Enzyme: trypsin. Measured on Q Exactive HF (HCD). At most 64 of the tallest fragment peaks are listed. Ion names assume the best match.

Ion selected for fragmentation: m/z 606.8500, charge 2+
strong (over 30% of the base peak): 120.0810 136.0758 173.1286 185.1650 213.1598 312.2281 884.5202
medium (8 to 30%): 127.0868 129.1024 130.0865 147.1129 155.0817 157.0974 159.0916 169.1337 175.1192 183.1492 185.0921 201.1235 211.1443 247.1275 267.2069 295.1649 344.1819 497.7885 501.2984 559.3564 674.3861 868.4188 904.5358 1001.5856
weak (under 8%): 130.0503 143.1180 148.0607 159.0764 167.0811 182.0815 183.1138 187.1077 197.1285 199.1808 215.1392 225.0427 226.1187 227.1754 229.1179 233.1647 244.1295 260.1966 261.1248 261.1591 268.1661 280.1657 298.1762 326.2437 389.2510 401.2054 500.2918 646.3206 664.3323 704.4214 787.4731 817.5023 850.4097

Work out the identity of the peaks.
ion	m/z
a2	173.1286
y8	884.5202
b2	201.1235
y5	559.3564
y1	175.1192
y9-18(2+)	497.7885
y6	674.3861
b2-18	183.1138
y7	787.4731
y3	389.2510

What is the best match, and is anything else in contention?
SLQPLDGLITR
How sure: confident

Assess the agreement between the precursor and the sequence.
The m/z calculates to 606.8510, so the error is -1.6 ppm.

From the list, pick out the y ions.
y1, y3, y5, y6, y7 and y8.